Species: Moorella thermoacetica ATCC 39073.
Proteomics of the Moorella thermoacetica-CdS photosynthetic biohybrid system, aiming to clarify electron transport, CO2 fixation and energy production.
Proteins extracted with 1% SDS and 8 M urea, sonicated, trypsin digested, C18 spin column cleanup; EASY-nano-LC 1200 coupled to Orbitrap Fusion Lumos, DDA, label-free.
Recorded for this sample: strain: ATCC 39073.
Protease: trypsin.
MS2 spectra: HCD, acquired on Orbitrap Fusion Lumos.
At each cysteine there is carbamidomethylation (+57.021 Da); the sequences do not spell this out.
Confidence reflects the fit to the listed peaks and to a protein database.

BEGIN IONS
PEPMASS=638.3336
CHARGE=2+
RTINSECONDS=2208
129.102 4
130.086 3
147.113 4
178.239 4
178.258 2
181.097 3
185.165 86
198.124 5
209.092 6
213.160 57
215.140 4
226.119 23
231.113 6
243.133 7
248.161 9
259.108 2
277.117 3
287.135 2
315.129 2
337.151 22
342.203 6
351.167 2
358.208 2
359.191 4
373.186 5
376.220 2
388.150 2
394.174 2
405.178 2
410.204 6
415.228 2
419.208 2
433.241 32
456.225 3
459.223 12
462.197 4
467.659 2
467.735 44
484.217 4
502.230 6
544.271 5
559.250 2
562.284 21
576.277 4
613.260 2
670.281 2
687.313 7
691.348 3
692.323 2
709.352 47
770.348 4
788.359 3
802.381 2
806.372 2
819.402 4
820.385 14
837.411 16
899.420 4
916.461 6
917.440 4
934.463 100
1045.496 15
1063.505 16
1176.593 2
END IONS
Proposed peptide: VLEPQFEGQTK
Probability: 0.99
Competing matches: none found
Elemental formula: C57H90N14O19
Precursor neutral mass: 1274.653 Da
Order taken from the database: none
Fragment assignments: 129.102 (y1-H2O), 130.086 (y1-NH3), 147.113 (y1), 185.165 (a2), 198.124 (internal-PQ-CO), 213.160 (b2), 215.140 (internal-LE-CO), 226.119 (internal-PQ), 243.133 (internal-LE), 248.161 (y2), 259.108 (internal-FE-H2O), 277.117 (internal-FE), 287.135 (internal-GQT), 315.129 (internal-EGQ), 342.203 (b3), 358.208 (y3-H2O), 359.191 (y3-NH3), 373.186 (internal-PQF), 376.220 (y3), 405.178 (internal-QFE), 410.204 (y7-H2O++), 415.228 (y4-H2O), 419.208 (y7++), 433.241 (y4), 459.223 (y8-NH3++), 462.197 (internal-QFEG), 467.735 (y8++), 502.230 (internal-EPQF), 544.271 (y5-H2O), 559.250 (internal-PQFEG), 562.284 (y5), 687.313 (internal-PQFEGQ), 691.348 (y6-H2O), 692.323 (y6-NH3), 709.352 (y6), 819.402 (y7-H2O), 820.385 (y7-NH3), 837.411 (y7), 916.461 (y8-H2O), 917.440 (y8-NH3), 934.463 (y8), 1045.496 (y9-H2O), 1063.505 (y9), 1176.593 (y10)